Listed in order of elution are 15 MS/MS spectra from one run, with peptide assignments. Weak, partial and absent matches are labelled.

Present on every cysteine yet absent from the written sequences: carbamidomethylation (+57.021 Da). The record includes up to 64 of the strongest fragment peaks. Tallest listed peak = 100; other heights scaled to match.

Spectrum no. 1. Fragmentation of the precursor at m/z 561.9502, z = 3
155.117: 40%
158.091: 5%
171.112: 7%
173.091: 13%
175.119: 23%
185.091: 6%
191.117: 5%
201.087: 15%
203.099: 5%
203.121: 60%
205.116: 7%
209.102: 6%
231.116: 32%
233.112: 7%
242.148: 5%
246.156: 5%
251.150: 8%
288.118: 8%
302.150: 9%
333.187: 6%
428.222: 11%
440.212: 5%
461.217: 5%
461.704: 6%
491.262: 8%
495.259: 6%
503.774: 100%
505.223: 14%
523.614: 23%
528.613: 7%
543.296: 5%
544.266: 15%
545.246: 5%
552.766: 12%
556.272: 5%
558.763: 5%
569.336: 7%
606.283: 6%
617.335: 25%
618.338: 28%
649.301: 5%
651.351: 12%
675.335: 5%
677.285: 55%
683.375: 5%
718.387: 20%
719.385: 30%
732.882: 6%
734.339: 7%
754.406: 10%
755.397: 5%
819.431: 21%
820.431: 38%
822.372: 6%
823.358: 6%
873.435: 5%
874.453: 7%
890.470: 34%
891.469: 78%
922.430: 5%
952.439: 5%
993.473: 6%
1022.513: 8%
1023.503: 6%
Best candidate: no peptide assigned

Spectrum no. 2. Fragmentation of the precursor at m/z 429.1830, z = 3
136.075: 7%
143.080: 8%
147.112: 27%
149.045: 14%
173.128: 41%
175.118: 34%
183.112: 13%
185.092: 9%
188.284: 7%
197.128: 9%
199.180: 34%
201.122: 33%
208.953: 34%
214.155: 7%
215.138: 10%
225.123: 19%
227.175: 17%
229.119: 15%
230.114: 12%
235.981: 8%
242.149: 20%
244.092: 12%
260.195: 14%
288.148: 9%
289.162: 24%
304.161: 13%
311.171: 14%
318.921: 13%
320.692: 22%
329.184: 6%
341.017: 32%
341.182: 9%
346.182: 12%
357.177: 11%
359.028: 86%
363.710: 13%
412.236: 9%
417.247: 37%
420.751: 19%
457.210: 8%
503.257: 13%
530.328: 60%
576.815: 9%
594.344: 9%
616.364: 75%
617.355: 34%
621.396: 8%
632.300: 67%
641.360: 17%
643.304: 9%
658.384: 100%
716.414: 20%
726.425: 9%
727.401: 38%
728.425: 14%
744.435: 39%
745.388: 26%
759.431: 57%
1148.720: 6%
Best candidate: unknown

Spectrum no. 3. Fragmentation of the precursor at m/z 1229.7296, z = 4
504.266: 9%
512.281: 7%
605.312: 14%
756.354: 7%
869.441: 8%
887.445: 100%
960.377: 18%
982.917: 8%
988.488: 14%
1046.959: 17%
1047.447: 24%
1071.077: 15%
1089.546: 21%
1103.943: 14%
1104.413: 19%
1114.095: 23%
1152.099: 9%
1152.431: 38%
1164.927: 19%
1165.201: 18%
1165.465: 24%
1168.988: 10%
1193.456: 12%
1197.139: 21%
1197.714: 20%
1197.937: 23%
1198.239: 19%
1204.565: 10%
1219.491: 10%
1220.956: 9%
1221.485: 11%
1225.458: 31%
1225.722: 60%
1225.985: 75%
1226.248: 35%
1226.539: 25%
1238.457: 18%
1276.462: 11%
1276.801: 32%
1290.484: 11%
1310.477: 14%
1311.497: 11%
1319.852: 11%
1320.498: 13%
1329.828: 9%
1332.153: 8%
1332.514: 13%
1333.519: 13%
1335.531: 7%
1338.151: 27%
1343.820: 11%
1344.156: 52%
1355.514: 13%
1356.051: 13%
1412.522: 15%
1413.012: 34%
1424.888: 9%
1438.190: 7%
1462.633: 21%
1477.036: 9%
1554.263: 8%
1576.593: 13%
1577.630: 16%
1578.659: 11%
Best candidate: unidentified

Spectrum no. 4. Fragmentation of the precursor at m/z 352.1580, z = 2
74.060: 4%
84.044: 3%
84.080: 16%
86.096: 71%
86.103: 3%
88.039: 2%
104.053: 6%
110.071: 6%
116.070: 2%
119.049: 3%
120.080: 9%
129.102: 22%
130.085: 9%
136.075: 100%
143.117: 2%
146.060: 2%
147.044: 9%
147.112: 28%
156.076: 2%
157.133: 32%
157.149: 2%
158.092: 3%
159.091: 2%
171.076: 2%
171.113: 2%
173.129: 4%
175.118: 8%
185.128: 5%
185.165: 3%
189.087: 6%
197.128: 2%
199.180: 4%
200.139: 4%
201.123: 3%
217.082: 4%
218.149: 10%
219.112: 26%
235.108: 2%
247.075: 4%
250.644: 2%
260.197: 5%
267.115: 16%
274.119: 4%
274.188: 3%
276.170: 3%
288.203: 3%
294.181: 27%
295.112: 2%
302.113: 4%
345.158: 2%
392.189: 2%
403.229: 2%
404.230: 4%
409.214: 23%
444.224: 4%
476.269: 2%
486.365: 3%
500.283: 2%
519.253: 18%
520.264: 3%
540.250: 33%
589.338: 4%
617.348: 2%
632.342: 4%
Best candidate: no peptide assigned

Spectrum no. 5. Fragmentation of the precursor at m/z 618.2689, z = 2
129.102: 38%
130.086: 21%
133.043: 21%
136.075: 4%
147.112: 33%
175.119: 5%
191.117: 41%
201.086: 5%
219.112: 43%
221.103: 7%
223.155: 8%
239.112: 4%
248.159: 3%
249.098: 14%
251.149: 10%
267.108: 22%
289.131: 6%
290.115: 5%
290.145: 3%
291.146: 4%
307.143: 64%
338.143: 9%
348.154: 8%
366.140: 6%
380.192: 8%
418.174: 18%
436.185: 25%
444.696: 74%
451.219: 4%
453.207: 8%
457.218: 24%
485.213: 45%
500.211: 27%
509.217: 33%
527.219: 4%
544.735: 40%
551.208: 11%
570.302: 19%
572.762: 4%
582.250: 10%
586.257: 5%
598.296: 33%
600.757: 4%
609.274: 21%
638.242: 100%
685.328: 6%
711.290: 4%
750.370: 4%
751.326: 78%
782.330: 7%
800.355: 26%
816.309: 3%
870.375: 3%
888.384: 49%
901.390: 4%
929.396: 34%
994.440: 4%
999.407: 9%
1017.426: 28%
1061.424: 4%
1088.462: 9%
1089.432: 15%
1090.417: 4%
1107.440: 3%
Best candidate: no confident match

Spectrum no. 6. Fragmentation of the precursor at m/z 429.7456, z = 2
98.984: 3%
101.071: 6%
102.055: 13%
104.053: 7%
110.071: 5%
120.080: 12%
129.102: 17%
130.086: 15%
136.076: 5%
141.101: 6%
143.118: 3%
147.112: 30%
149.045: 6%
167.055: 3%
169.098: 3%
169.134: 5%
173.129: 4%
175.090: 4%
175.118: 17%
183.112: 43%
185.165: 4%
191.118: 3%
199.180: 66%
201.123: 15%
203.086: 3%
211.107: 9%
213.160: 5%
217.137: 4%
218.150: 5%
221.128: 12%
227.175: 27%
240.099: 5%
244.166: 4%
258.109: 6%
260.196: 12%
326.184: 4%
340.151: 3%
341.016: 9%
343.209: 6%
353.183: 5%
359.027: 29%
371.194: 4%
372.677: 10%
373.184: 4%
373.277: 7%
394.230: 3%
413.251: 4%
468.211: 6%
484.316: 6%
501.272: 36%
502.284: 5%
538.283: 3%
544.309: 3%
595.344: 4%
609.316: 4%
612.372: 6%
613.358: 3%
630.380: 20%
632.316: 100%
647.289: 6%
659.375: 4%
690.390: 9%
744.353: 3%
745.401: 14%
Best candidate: LLMASPAR
Reliability: fair, 75%
Could also be: none
Peak assignments: y1 at 175.118; y3 at 343.209; y5 at 501.272; y6 at 632.316; y7 at 745.401; b2 at 227.175; y3-NH3 at 326.184; a2 at 199.180; immonium M at 104.053

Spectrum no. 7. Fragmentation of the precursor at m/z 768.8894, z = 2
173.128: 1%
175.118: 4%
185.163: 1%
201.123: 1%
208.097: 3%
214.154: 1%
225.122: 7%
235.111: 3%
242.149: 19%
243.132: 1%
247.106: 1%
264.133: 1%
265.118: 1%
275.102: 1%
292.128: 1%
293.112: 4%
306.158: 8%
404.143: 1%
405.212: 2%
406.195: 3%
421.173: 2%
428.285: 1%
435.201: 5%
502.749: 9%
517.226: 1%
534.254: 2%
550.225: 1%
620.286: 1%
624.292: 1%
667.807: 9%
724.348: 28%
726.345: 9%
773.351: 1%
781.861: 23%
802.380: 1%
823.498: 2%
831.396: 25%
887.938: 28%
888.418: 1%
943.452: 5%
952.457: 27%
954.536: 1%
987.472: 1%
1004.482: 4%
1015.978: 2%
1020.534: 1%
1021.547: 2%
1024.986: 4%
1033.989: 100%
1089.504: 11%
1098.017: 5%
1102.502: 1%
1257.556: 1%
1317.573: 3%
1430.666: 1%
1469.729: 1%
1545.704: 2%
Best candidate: no confident match

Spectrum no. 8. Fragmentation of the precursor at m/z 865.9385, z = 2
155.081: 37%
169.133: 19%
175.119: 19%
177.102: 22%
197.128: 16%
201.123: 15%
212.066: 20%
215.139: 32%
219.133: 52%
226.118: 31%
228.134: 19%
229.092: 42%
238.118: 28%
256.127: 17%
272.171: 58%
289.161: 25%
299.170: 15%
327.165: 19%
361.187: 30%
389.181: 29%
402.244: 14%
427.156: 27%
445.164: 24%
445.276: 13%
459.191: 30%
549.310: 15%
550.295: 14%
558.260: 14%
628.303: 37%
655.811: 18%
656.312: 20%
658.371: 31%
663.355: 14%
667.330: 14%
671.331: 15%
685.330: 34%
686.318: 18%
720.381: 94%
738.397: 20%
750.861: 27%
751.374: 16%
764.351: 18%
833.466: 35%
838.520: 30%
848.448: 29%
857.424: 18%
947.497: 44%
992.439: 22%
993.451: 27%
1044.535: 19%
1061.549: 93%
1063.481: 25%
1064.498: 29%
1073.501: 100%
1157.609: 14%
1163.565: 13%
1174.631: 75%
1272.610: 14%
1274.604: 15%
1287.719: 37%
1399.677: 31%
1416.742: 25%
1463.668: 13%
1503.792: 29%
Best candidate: no reliable match

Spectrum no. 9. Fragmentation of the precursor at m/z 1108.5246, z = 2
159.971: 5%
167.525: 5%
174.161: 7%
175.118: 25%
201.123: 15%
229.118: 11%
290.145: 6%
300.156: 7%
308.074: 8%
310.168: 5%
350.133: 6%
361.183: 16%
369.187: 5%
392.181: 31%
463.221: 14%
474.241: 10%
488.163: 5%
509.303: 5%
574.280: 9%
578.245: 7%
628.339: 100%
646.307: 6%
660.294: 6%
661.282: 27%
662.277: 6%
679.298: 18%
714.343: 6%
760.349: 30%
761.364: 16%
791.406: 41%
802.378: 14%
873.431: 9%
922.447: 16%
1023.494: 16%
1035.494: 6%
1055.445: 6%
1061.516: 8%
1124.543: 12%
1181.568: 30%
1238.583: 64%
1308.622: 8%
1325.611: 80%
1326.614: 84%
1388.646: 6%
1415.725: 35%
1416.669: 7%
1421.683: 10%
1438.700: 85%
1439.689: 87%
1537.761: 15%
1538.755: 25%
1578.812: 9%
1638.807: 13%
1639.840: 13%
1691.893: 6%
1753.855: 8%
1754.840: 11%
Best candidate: no confident match
Seems to contain ions of: DLYANTVLSGGTTMYPGIADR (2+, m/z 1108.04): y1 at 175.118; b2 at 229.118; y2 at 290.145; y3 at 361.183; b3 at 392.181; b4 at 463.221; y6 at 628.339; y7 at 791.406; y8 at 922.447; y9 at 1023.494; y10 at 1124.543; y11 at 1181.568; y12 at 1238.583; y13 at 1325.611; y14 at 1438.700; y15 at 1537.761; y16 at 1638.807

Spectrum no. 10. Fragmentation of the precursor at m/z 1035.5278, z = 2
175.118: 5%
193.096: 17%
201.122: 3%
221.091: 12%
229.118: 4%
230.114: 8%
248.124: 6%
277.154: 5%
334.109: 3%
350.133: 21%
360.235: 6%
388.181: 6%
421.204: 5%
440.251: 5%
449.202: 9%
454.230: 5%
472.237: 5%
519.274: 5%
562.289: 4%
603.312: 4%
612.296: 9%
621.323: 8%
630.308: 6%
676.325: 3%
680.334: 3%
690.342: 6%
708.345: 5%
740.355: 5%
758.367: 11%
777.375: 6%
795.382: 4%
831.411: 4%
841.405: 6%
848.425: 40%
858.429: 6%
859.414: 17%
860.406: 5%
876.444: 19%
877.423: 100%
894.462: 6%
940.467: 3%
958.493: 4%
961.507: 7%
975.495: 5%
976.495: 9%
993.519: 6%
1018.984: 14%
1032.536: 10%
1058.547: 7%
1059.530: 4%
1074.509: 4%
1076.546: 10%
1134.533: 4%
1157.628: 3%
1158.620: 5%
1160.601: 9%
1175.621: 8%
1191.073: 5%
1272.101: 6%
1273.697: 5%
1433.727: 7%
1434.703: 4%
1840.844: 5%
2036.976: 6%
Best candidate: unknown

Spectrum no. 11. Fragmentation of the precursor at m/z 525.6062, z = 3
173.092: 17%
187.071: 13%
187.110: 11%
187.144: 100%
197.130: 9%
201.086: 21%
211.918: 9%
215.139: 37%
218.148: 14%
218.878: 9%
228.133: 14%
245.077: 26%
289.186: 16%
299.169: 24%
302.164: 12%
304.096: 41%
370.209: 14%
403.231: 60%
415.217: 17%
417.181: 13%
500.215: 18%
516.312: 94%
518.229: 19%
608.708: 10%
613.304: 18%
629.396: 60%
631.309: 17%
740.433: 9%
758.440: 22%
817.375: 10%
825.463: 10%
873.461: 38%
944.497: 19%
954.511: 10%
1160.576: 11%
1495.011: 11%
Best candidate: unassigned

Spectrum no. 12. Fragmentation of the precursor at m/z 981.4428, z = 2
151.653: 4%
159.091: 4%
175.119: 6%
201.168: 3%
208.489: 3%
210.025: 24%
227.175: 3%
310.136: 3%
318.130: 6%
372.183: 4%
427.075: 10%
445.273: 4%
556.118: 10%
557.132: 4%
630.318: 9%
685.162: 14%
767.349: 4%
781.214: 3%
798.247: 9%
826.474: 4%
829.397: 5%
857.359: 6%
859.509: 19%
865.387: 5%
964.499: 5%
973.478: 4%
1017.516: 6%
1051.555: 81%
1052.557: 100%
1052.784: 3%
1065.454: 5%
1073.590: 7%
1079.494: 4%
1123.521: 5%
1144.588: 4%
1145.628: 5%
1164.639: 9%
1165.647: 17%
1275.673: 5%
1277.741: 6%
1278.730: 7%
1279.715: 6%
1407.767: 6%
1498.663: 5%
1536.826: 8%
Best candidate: unassigned

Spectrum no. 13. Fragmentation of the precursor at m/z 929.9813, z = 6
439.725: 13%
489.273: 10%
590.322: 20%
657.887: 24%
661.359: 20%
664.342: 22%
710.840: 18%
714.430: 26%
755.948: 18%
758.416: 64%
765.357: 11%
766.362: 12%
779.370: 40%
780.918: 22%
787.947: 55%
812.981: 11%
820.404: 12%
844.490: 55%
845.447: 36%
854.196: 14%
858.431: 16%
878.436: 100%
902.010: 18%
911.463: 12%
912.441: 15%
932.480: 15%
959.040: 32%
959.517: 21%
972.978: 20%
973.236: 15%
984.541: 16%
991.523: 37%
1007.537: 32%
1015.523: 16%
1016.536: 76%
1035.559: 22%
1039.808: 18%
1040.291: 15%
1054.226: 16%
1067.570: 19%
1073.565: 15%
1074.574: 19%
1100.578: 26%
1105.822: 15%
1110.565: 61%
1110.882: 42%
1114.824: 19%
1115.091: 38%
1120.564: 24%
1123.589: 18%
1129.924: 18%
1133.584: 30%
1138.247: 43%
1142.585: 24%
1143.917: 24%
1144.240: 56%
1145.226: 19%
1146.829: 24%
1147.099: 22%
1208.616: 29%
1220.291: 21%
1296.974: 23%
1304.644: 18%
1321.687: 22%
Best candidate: unknown

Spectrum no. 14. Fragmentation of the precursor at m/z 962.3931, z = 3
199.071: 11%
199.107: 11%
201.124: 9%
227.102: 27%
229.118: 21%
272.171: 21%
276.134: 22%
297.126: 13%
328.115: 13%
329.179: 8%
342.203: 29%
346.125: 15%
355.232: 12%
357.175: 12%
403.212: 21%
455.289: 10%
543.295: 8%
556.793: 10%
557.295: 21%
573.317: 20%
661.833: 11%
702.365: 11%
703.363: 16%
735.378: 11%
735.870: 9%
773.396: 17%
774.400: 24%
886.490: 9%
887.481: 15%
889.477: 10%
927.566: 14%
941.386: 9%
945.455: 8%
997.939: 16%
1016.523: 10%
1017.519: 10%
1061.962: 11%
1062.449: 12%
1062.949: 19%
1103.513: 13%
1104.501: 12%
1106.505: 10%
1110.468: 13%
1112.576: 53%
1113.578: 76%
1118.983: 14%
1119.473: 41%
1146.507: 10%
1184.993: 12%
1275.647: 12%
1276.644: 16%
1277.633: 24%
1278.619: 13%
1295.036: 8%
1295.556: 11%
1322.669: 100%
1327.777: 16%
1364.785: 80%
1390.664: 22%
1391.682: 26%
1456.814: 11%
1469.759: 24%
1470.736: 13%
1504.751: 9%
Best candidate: unidentified
Seems to contain ions of: DTEMGQQSLLFQIDYPEIAEGIMPR (3+, m/z 961.13): y2 at 272.171; b3 at 346.125; y3 at 403.212; y5 at 573.317; y6 at 702.365; y7 at 773.396; y10 at 1112.576; y11 at 1275.647; y12 at 1390.664

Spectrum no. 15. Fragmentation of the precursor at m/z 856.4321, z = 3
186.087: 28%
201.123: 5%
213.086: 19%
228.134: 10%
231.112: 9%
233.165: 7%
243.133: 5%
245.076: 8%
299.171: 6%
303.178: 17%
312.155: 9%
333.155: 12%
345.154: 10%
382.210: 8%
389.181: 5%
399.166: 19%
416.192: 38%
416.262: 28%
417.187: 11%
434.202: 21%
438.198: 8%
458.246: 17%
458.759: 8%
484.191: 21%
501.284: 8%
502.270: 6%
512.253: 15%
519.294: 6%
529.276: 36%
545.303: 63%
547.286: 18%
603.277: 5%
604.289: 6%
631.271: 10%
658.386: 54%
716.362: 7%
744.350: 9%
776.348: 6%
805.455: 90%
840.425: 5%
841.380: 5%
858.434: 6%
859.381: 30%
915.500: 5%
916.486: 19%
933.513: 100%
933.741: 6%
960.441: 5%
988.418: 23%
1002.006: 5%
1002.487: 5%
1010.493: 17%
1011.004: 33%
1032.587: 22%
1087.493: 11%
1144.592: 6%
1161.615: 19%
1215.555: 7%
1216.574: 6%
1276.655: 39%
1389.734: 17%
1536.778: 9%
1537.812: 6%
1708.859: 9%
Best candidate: unknown
Seems to contain ions of: ANFTLPDVGDFLDEVQFIELQR (3+, m/z 856.10): b2 at 186.087; y2 at 303.178; b3 at 333.155; y3 at 416.262; b4 at 434.202; y4 at 545.303; b5 at 547.286; y5 at 658.386; y6 at 805.455; b8 at 858.434; y7 at 933.513; y8 at 1032.587; y10 at 1276.655; y11 at 1389.734; y14 at 1708.859

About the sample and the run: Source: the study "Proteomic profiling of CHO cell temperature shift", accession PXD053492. The analysed material came from Cricetulus griseus. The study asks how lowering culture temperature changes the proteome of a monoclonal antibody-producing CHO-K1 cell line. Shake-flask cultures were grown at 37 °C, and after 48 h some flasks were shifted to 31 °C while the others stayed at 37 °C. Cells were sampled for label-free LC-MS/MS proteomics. Conditions of this sample: strain: CHO-K1 (monoclonal antibody producing); material: cells; medium: SFM-II; treatment: temperature shift to 31 °C. The protein sample was treated with trypsin for digestion. Which instrument and fragmentation? Orbitrap Eclipse and HCD.